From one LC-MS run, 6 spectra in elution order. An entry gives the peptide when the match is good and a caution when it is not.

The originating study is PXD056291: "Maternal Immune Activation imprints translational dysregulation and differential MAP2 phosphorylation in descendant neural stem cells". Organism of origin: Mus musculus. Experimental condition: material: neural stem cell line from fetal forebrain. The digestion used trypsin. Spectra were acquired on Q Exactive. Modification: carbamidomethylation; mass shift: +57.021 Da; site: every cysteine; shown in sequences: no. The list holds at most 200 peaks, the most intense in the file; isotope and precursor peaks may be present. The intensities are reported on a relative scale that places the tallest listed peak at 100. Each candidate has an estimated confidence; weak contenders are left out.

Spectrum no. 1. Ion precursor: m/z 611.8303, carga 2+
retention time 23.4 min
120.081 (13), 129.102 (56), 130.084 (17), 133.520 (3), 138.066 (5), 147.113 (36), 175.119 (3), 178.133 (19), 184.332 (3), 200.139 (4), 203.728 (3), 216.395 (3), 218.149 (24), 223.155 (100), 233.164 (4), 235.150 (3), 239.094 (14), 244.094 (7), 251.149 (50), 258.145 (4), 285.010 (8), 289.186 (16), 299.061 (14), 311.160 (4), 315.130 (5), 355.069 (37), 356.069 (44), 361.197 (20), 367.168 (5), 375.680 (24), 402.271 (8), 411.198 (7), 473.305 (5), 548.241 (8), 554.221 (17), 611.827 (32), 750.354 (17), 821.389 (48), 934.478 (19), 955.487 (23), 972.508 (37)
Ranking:
#1 HIQQNEALAAK - 99%
PTMs: none
Matched intensity: 73%
Taxon: Mus musculus
Observed mass: 1221.646 Da
Residues the ladder does not order: H1-I2, Q3-N5
What each peak is:
147.113	y1
218.149	y2
289.186	y3
402.271	y4
473.305	y5
972.508	y9
251.149	b2
311.160	b5^2
750.354	b6
375.680	b6^2
821.389	b7
411.198	b7^2
934.478	b8
129.102	y1-H2O
130.084	y1-NH3
200.139	y2-H2O
955.487	y9-NH3
361.197	b3-H2O
367.168	b6-NH3^2
223.155	a2
611.827	precursor^2
244.094	internal-NE
315.130	internal-NEA

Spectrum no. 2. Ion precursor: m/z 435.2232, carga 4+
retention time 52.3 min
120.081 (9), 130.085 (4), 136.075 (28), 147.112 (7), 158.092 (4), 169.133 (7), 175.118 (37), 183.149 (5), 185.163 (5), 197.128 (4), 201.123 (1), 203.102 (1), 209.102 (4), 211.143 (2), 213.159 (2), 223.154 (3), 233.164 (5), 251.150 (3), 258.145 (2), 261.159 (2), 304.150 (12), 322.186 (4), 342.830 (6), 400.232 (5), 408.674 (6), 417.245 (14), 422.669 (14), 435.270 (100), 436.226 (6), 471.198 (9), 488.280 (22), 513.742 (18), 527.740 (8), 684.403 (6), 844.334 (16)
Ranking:
#1 YGAHN(deam)YHPLPVALER - 80%
Observed mass: 1736.864 Da
What each peak is:
175.118	y1
417.245	y3
488.280	y4
684.403	y6
844.334	b7
422.669	b7^2
471.198	b8^2
527.740	b9^2
158.092	y1-NH3
169.133	internal-PV-CO
183.149	internal-PL-CO
197.128	internal-PV
209.102	internal-AH
211.143	internal-PL
136.075	immonium Y

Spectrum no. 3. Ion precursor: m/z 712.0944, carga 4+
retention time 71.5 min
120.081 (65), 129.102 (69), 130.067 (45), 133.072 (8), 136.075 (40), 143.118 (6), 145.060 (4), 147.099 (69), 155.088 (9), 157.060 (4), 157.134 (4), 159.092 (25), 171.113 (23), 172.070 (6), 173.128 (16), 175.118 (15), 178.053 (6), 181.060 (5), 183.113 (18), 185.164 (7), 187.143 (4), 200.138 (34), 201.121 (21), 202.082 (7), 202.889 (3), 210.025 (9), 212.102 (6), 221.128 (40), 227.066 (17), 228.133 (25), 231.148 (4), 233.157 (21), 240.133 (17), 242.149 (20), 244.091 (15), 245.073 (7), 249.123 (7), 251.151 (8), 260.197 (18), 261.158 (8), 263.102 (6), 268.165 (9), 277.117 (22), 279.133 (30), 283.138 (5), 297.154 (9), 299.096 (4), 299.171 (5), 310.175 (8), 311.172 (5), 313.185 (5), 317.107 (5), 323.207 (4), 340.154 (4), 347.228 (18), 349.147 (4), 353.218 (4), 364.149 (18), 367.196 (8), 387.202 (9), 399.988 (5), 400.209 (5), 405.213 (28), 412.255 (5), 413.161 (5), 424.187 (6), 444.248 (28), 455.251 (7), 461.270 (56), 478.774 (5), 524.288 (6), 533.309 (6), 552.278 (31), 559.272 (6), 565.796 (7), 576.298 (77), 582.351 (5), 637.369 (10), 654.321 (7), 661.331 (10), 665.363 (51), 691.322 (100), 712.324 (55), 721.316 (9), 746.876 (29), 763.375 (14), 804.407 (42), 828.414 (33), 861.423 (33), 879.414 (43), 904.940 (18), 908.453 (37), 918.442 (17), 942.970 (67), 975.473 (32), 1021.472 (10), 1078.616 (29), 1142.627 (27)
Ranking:
#1 KFEFIQDESGGDKEFLGNLDN(deam)NSLK - 95%
PTMs: deamidation on N21
Matched intensity: 57%
Taxon: Mus musculus
Observed mass: 2844.348 Da
Residues the ladder does not order: K1-E3, Q6-D7, G10-D12, K13-F15, L24-K25
What each peak is:
260.197	y2
347.228	y3
461.270	y4
576.298	y5
691.322	y6
804.407	y7
918.442	y8
975.473	y9
746.876	y13^2
861.423	y16^2
904.940	y17^2
405.213	b3
552.278	b4
665.363	b5
908.453	b7
879.414	b15^2
1021.472	b18^2
129.102	y1-H2O
444.248	y4-NH3
559.272	y5-NH3
387.202	b3-H2O
524.288	a4
637.369	a5
143.118	internal-LG-CO
145.060	internal-SG
171.113	internal-LG
172.070	internal-GN
173.128	internal-SL-CO
183.113	internal-SL-H2O
200.138	internal-NL-CO
201.121	internal-SL
202.082	internal-NS
228.133	internal-NL
242.149	internal-IQ
244.091	internal-QD
249.123	internal-FE-CO
261.158	internal-FI
277.117	internal-FE
299.096	internal-N(deam)NS-H2O
317.107	internal-N(deam)NS
424.187	internal-FEF
120.081	immonium F

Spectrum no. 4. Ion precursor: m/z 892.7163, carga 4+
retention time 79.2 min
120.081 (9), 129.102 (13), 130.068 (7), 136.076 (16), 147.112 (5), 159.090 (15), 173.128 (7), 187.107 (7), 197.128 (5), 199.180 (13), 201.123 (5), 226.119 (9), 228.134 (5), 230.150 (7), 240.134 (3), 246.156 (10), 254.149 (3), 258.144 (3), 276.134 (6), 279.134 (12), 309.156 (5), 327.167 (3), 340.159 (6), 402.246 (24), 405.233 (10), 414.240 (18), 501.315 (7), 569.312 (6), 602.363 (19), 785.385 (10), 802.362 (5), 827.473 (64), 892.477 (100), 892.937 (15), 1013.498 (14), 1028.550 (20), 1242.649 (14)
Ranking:
#1 LITKPQNLNDAYGPPSNFLEIDVSNPQTVGVGR(me) - 40%
Observed mass: 3566.836 Da
What each peak is:
246.156	y2
402.246	y4
501.315	y5
602.363	y6
827.473	y8
414.240	y8^2
1028.550	y10
1242.649	y12
569.312	b10^2
405.233	y8-H2O^2
199.180	a2
173.128	internal-TV-CO
187.107	internal-VS
201.123	internal-TV
226.119	internal-PQ
228.134	internal-NL
230.150	internal-TK
240.134	internal-TVG-H2O
258.144	internal-TVG
309.156	internal-PQT-H2O
327.167	internal-PQT
340.159	internal-PQN
120.081	immonium F
136.076	immonium Y

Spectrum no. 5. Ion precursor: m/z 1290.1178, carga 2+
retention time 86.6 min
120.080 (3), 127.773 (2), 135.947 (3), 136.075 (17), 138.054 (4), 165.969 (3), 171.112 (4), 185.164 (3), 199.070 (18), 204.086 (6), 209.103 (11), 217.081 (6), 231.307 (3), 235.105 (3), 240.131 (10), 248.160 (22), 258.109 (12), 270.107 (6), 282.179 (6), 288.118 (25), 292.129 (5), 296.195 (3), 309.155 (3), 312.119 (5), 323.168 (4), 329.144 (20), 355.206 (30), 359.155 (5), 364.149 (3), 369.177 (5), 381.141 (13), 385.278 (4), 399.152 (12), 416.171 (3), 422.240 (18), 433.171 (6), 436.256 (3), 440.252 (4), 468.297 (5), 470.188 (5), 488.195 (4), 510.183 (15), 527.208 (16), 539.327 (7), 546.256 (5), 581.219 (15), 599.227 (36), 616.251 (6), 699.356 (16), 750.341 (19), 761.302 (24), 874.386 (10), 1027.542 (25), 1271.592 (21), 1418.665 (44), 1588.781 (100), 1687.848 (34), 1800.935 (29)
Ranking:
#1 QEASEAYLVGLFEDTNLCAIHAK - 90%
PTMs: only the fixed ones
Matched intensity: 74%
Observed mass: 2578.221 Da
Residues the ladder does not order: Q1-E2, E5-A6, G10-L11, E13-D14, T15-L17, H21-K23
What each peak is:
355.206	y3
468.297	y4
539.327	y5
699.356	y6
1027.542	y9
1271.592	y11
1418.665	y12
1588.781	y14
1687.848	y15
1800.935	y16
258.109	b2
329.144	b3
416.171	b4
616.251	b6
312.119	b3-NH3
399.152	b4-NH3
527.208	b5-H2O
599.227	b6-NH3
761.302	b7-H2O
874.386	b8-H2O
171.112	internal-GL
199.070	internal-SE-H2O
209.103	internal-HA
217.081	internal-SE
235.105	internal-AY
270.107	internal-EAS-H2O
288.118	internal-EAS
359.155	internal-ASEA
364.149	internal-EAY
120.080	immonium F
136.075	immonium Y

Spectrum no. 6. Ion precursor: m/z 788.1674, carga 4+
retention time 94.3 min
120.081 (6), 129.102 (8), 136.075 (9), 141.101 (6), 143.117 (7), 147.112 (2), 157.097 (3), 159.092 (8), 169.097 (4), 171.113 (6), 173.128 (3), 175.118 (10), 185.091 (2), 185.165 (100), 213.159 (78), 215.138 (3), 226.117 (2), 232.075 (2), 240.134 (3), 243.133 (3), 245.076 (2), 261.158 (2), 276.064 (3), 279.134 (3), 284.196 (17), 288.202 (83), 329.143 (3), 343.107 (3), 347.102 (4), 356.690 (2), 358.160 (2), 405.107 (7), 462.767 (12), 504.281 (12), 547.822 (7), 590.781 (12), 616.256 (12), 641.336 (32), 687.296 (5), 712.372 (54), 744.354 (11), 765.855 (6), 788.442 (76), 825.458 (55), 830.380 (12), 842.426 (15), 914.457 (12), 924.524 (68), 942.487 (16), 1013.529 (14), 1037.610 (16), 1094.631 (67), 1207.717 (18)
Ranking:
#1 IVAPSGSTADKVVIEACDELGIVLAHTDLR - 90%
PTMs: only the fixed ones
Matched intensity: 74%
Taxon: Mus musculus
Observed mass: 3148.640 Da
Residues the ladder does not order: I1-V2, P4-E19, T27-D28
What each peak is:
175.118	y1
288.202	y2
504.281	y4
641.336	y5
712.372	y6
356.690	y6^2
825.458	y7
924.524	y8
462.767	y8^2
1037.610	y9
1094.631	y10
547.822	y10^2
1207.717	y11
213.159	b2
284.196	b3
185.165	a2
141.101	internal-AP-CO
143.117	internal-VA-CO
157.097	internal-PS-CO
169.097	internal-AP
171.113	internal-VA
185.091	internal-PS
215.138	internal-IE-CO
232.075	internal-AC
243.133	internal-IE
245.076	internal-DE
276.064	internal-CD
329.143	internal-PSGS
347.102	internal-ACD
358.160	internal-DEL
405.107	internal-CDE